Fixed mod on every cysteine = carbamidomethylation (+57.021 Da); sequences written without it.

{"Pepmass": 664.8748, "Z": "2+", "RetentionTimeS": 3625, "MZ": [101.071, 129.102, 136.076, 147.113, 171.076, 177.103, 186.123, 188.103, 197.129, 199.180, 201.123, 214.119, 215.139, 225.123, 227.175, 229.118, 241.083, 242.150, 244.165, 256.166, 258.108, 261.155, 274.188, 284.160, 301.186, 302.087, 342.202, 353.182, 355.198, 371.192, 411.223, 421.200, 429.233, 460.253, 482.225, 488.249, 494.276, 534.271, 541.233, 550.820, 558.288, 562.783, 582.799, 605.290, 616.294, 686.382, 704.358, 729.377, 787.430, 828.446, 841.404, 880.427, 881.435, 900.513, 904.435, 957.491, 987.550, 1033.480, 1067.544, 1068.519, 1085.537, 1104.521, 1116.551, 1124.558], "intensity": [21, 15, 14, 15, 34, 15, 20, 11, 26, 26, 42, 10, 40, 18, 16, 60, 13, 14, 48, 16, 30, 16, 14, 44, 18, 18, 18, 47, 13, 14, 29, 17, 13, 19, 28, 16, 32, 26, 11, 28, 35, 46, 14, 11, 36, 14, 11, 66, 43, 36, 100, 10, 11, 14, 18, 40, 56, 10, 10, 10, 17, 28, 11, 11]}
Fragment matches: y1-H2O = 129.102; y1 = 147.113; y2-H2O = 186.123; a2 = 201.123; b2 = 229.118; AEG internal = 258.108; y3 = 261.155; b3 = 342.202; b4-H2O = 411.223; b4 = 429.233; y10^2 = 494.276; y11^2 = 550.820; y6 = 558.288; y7 = 686.382; y8 = 787.430; y9 = 900.513; y10 = 987.550
Rank 1: DLISITKPAEGGK
Confidence in the match: 99%
Mods: none; Precursor error: +0.2 ppm; Matched intensity: 30%; Backbone bonds with an ion: 8 of 12; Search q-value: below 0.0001; Source protein: UvrABC system protein B (uvrB, A0A3Q8CJX6); Taxon: Liquorilactobacillus hordei; Observed mass: 1327.735 Da; Residues the ladder does not order: D1-L2, P8-E10
Probable co-eluting peptide: ILAEAEVSEDVR, charge 2, m/z 665.85; its peaks: b2 = 227.175; y2 = 274.188; y5 = 605.290; y6 = 704.358; y8 = 904.435; y9 = 1033.480; y10 = 1104.521

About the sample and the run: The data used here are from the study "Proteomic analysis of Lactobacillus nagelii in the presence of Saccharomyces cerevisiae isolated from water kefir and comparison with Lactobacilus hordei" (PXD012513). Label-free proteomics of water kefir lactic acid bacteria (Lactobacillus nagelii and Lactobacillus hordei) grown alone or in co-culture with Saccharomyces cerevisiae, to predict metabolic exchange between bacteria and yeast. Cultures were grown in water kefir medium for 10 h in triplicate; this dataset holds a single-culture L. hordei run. Recorded for this sample: organism: Liquorilactobacillus hordei; strain: TMW 1.1822; material: whole culture cells; treatment: none (single culture); time: 10 hour; medium: water kefir medium. The peptides result from digestion with trypsin. Note that the data were acquired on Q Exactive HF with HCD fragmentation.